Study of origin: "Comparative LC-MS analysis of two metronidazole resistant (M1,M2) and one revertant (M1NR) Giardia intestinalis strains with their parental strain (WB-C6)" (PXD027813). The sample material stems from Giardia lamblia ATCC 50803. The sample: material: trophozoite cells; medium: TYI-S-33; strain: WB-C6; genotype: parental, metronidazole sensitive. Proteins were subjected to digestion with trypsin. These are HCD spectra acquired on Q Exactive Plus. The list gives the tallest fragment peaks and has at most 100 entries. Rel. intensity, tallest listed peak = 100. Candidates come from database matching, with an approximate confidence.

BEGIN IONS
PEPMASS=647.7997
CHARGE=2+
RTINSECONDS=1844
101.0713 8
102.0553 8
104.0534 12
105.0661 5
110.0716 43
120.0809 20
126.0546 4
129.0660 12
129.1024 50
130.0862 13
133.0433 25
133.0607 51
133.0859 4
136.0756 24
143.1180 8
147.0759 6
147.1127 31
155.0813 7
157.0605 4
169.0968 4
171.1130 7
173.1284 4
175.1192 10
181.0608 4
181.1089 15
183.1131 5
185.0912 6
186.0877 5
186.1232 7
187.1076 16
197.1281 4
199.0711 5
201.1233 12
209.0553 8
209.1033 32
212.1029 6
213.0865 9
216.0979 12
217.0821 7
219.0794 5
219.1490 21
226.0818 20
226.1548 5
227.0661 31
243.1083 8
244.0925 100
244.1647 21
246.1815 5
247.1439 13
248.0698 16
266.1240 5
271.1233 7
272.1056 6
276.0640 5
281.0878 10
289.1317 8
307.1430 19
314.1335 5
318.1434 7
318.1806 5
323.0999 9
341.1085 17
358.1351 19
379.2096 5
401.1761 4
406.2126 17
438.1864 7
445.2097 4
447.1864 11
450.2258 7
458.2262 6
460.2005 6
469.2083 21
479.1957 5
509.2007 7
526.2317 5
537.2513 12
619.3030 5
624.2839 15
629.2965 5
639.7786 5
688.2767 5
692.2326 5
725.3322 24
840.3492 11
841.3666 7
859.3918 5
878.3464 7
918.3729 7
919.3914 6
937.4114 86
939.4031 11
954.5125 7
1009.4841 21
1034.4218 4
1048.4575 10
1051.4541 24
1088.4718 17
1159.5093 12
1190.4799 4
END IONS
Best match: FVAVDDSENGNK 90%
Modifications: none
Formula: C54H83N15O22
Error: +0.9 ppm
Intensity explained: 14%
Bond coverage: 4 of 11
Observed mass: 1293.585 Da
Ion assignments: immonium E at 102.0553, immonium F at 120.0809, y1-H2O at 129.1024, y1-NH3 at 130.0862, y1 at 147.1127, a2 at 219.1490, b2 at 247.1439, b3 at 318.1806, b6-H2O at 629.2965, y8 at 878.3464, y10 at 1048.4575
Apparently also in the isolation window: HAGITESYMC[+57.0215]K [z=2] - b2 at 209.1033, b3 at 266.1240, y2 at 307.1430, b4 at 379.2096, y3 at 438.1864, y5 at 688.2767, b8 at 859.3918, y7 at 918.3729, y9 at 1088.4718, y10 at 1159.5093